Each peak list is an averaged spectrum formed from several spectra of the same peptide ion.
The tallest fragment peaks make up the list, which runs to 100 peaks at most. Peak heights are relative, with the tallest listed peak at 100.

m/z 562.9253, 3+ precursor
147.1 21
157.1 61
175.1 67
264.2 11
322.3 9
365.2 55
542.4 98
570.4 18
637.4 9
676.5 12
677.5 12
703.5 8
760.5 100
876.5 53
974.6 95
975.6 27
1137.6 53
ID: ESTTMYVDFAHVMR (90%)
Modified residues: none; Theoretical neutral mass: 1685.7542 Da; Explained intensity: 72%; Bonds covered: 5 of 13; Order not fixed by the main ion series: E1-M5, V7-D8, F9-A10, H11-M13
Peaks accounted for:
- y1-H2O, 157.1
- y1, 175.1
- y4, 542.4
- y11-H2O²⁺, 676.5
- y6, 760.5
- y8, 974.6
- y8 M+1, 975.6
- y9, 1137.6

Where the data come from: Source organism: Zea mays. The spectra were recorded with HCD fragmentation. Fragment tolerance: 0.5 m/z.